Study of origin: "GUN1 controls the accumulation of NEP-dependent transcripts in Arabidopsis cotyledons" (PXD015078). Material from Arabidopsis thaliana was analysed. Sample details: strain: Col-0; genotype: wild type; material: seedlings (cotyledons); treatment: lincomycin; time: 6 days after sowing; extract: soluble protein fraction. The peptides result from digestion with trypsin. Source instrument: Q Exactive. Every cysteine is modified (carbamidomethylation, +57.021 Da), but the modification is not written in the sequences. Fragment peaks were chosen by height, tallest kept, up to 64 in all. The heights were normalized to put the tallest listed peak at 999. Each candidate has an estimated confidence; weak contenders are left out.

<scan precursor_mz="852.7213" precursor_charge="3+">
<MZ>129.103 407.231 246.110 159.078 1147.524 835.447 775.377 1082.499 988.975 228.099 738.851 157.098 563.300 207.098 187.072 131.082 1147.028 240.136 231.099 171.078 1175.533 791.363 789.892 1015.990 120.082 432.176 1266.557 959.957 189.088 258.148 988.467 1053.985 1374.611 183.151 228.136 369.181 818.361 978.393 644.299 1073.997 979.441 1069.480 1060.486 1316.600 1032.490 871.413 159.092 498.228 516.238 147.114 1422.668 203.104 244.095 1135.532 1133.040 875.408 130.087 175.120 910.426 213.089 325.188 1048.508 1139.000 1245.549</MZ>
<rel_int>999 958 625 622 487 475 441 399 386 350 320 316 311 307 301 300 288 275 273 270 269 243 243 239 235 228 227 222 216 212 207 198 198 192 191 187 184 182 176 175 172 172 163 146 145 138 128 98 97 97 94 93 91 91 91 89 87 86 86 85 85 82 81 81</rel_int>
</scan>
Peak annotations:
207.098 → y2
978.393 → y11
157.098 → b2
258.148 → b3
516.238 → b5
644.299 → b6
791.363 → b7
1048.508 → b9
1135.532 → b10
1422.668 → b12
789.892 → b13^2+
959.957 → b17^2+
988.467 → b18^2+
1053.985 → b19^2+
1082.499 → b20^2+
1147.028 → b21^2+
1175.533 → b22^2+
189.088 → y2-H2O
246.110 → y3-H2O
432.176 → y5-H2O
240.136 → b3-H2O
369.181 → b4-H2O
498.228 → b5-H2O
1073.997 → b20-NH3^2+
129.103 → a2
131.082 → int GT-CO
159.078 → int GT
187.072 → int AD
203.104 → int TE-CO
213.089 → int TE-H2O
231.099 → int TE
244.095 → int GAD
120.082 → immonium F
159.092 → immonium W
988.975 → b18^2+ iso1
1147.524 → b21^2+ iso1
Best match: GVTEEQFKESWTRPGADGMGEGTS, firm
PTMs: none
Chemical formula: C107H162N30O41S
Error: +7.3 ppm
Measured neutral mass: 2555.142 Da